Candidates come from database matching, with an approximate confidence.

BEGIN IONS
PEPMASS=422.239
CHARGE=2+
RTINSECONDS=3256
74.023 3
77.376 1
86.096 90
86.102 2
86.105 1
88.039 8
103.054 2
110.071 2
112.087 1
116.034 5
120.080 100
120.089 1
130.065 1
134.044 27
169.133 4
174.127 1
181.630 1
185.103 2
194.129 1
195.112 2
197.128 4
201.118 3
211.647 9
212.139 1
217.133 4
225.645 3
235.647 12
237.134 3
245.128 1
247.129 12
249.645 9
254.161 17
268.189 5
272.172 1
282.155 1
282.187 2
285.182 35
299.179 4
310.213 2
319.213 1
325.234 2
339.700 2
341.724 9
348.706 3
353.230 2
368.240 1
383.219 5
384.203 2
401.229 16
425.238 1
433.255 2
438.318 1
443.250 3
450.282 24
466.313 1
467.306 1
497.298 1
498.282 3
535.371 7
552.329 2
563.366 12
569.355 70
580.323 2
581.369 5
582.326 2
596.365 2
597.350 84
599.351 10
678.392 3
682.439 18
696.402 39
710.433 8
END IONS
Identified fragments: 134.044 [y1 +D]; 247.129 [y2 +L]; 443.250 [y4 +PV]; 599.351 [y5 +R]; 696.402 [y6 +P]; 348.706 [y6++]; 245.128 [b2 +FP]; 401.229 [b3 +R]; 498.282 [b4 +P]; 249.645 [b4++]; 597.350 [b5 +V]; 299.179 [b5++]; 710.433 [b6 +L]; 116.034 [y1-H2O]; 425.238 [y4-H2O]; 582.326 [y5-NH3]; 678.392 [y6-H2O]; 339.700 [y6-H2O++]; 383.219 [b3-H2O]; 384.203 [b3-NH3]; 580.323 [b5-NH3]; 217.133 [a2]; 569.355 [a5]; 682.439 [a6]; 169.133 [int(PV-CO)]; 197.128 [int(PV)]; 254.161 [int(PR)]; 310.213 [int(PVL)]; 353.230 [int(RPV)]; 450.282 [int(PRPV)]; 466.313 [int(RPVL)]; 563.366 [int(PRPVL)]; 86.096 [imm(L/I)]; 88.039 [imm(D)]; 112.087 [imm(R-NH3)]; 120.080 [imm(F)]
Plausible peptides:
1) FPRPVLD [99%]
Modifications: none
Molecular formula: C40H62N10O10
Matched intensity: 82%
Source protein: DEAD-box ATP-dependent RNA helicase 35 (RH35, Q9LU46)
Protein positions: 153-159
Protein's organism: Arabidopsis thaliana
Precursor neutral mass: 842.463 Da
Cleavage: one end was not made by the enzyme
Stretches of unproven order: none

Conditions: Biological source: Arabidopsis thaliana. Recorded for this sample: genotype: DCS2 overexpression (YFP tag); treatment: immunoprecipitation bait DCS2 (YFP tag). Proteolytic enzyme: trypsin. Spectra from Orbitrap Fusion, fragmentation method HCD.